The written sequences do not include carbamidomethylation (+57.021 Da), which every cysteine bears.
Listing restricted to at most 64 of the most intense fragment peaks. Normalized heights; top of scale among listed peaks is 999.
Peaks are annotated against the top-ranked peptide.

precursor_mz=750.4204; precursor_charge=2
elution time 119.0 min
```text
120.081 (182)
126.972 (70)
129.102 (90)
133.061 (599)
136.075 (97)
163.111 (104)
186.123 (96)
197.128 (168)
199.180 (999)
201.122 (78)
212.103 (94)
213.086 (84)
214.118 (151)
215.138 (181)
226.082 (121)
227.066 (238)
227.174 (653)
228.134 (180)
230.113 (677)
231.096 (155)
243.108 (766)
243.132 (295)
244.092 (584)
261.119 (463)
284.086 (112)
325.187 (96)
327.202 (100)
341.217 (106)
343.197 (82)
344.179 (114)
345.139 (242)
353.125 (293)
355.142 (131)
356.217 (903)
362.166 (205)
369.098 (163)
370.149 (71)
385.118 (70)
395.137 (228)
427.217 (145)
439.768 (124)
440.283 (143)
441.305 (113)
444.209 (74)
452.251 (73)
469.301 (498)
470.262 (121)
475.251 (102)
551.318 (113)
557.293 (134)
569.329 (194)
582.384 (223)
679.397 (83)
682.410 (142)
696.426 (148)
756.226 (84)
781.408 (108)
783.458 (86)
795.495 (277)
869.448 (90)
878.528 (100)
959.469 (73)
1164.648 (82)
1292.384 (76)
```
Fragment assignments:
133.061,y1
186.123,internal NV-CO
197.128,internal LT-H2O
199.180,a2
201.122,internal VT
212.103,internal TQ-H2O
213.086,internal TE-H2O
214.118,internal NV
215.138,internal LT
227.174,b2
228.134,internal LN
230.113,internal TQ
231.096,internal TE
243.108,y2-H2O
243.132,internal IE
244.092,y2-NH3
261.119,y2
325.187,internal LTQ-H2O
327.202,internal LNV
341.217,internal LLN
343.197,internal LTQ
344.179,internal TEL
345.139,y3-NH3
356.217,b3
362.166,y3
440.283,internal LLNV
441.305,a4
444.209,internal NVTE
469.301,b4
470.262,internal ELLN
475.251,y4
582.384,b5
679.397,b6-NH3
696.426,b6
795.495,b7
878.528,b8-H2O
Top candidate: IIELLNVTELTQN
Reliability: very strong, 99%
Not ruled out: n/a
Formula: C66H114N16O23
Precursor mass error: +1.3 ppm
Cleavages seen: 10 of 12
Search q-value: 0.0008
Source protein: Signal transducer and activator of transcription 1-alpha/beta (STAT1, P42224)
Residues whose order the peaks leave open: T8-E9

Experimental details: The sample derives from Homo sapiens. Conditions of this sample: strain: hTERT ipn02.3 2lambda Schwann cell line; material: cultured Schwann cells; genotype: NF2 knockout; clone: NF2 knockout clone 3; medium: DMEM with 10% fetal bovine serum; extract: multiplexed kinase inhibitor bead (MIB) enrichment. Protein digestion was performed with trypsin. Data were collected with HCD fragmentation on Q Exactive HF.